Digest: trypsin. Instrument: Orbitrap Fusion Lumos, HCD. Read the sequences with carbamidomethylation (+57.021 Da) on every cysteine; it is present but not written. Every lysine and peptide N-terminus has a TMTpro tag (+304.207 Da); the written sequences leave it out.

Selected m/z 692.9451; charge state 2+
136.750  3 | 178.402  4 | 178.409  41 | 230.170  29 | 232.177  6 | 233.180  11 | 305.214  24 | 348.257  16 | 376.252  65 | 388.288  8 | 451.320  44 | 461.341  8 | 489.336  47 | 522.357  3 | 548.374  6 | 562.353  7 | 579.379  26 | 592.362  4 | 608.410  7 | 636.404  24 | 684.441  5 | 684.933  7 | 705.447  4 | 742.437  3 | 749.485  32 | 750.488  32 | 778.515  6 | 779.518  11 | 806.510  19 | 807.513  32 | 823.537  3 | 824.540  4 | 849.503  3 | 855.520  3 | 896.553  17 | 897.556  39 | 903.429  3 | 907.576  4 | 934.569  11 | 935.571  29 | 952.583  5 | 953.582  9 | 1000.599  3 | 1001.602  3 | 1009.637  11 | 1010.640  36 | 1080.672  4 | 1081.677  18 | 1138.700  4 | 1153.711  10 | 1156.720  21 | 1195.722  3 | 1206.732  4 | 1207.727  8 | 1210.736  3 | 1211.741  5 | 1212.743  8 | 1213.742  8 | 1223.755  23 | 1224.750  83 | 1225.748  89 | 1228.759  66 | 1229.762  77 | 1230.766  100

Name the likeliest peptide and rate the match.
1. ALFGLQK, 95%

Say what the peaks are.
ion	m/z
b1	376.252
b2	489.336
y1	451.320
y4	749.485
y2	579.379
b3	636.404
whole tag	305.214
b5	806.510
y5	896.553
a1	348.257
y6	1009.637
b6	934.569
a2	461.341
a3	608.410
y2-NH3	562.353
a5	778.515

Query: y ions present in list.
y1, y2, y4, y5 and y6.

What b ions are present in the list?
b1, b2, b3, b5 and b6.

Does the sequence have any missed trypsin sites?
No, none.

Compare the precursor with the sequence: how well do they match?
+1.5 ppm, based on a calculated m/z of 692.9440.